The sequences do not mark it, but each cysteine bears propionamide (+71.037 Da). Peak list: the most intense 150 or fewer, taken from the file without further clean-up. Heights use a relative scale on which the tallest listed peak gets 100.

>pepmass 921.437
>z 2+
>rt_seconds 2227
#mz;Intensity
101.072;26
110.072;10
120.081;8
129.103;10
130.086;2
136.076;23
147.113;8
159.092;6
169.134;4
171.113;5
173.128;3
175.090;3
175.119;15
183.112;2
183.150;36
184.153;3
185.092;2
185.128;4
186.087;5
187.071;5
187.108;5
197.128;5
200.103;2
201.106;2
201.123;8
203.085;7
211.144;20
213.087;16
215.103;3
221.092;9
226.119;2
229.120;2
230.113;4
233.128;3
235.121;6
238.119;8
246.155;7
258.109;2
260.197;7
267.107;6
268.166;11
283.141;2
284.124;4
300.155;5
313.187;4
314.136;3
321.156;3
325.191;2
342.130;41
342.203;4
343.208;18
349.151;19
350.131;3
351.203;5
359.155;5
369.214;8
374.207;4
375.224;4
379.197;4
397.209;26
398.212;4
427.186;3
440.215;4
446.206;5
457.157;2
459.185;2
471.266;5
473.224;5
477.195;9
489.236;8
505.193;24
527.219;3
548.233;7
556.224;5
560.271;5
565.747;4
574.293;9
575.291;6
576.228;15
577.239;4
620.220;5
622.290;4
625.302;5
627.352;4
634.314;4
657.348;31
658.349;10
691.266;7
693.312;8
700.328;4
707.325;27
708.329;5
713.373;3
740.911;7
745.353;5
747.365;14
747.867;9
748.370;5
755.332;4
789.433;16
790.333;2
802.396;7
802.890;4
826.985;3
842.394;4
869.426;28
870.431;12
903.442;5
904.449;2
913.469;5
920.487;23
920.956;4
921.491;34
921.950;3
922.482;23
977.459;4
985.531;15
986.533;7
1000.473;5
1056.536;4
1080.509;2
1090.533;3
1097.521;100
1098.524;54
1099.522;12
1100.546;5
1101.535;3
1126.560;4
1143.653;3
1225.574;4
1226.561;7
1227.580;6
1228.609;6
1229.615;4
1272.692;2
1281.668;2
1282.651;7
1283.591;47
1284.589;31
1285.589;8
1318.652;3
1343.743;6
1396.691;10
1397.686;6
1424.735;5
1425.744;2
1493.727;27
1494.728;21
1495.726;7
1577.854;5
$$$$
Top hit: YGQPIGEPMPDWQPAR
Assignment confidence: 0.99
Elemental formula: C83H120N22O24S | Explained intensity: 47% | Bonds covered: 13 of 15 | Precursor neutral mass: 1840.859 Da
Fragment ions: 175.119 y1 | 246.155 y2 | 343.208 y3 | 471.266 y4 | 657.348 y5 | 869.426 y7 | 1000.473 y8 | 1097.521 y9 | 1226.561 y10 | 1283.591 y11 | 1493.727 y13 | 747.365 y13++ | 221.092 b2 | 349.151 b3 | 446.206 b4 | 745.353 b7 | 842.394 b8 | 1080.509 y9-NH3 | 802.396 y14-H2O++ | 203.085 b2-H2O | 321.156 a3 | 268.166 int. PIG | 283.141 int. GQP | 284.124 int. GEP | 300.155 int. IGE | 397.209 int. PIGE | 625.302 int. PIGEPM | 101.072 imm Q | 136.076 imm Y | 159.092 imm W | 398.212 int. PIGE isotope | 658.349 y5 isotope | 747.867 y13++ isotope | 748.370 y13++ 2nd isotope | 802.890 y14-H2O++ isotope | 870.431 y7 isotope | 1098.524 y9 isotope | 1099.522 y9 2nd isotope | 1284.589 y11 isotope | 1285.589 y11 2nd isotope | 1494.728 y13 isotope | 1495.726 y13 2nd isotope

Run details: Proteolysis: trypsin. Measured on Q Exactive.